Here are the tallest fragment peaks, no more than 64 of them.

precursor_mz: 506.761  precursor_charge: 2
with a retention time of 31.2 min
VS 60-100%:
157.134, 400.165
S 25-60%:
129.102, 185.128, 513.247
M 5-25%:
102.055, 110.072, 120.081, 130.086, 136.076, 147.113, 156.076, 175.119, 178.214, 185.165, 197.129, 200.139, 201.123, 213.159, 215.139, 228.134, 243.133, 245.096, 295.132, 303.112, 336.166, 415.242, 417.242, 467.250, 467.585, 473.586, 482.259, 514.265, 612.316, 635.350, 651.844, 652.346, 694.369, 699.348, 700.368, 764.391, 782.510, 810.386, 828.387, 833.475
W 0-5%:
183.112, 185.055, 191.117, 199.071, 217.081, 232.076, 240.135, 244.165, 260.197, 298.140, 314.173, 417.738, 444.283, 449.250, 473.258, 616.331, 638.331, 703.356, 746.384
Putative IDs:
- ALESVLPM[Oxidation]H (0.99)
Mods: oxidation on M8
Formula: C44H73N11O14S
Calculated mass: 1011.5059 Da
Bond coverage: 7 of 8
Observed mass: 1011.507 Da
Specificity: one end was not made by the enzyme
Matched peaks: 156.08: y1+, 303.11: y2+, 400.17: y3+, 513.25: y4+, 612.32: y5+, 699.35: y6+, 828.39: y7+, 185.13: b2+, 314.17: b3+, 336.17: y3-CH4SO+, 449.25: y4-CH4SO+, 635.35: y6-CH4SO+, 764.39: y7-CH4SO+, 810.39: y7-H2O+, 482.26: b5-H2O+, 157.13: a2+, 185.17: int(VL-CO), 199.07: int(ES-H2O), 213.16: int(VL), 215.14: int(LE-CO), 217.08: int(ES), 243.13: int(LE), 245.10: int(PM[Oxidation]), 102.06: imm(E), 110.07: imm(H)

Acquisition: Sample conditions: run type: standard; material: synthetic tryptic peptide pool. Tandem mass spectra were obtained on Orbitrap Fusion ETD by means of HCD fragmentation. Sample: chemically synthesised peptides.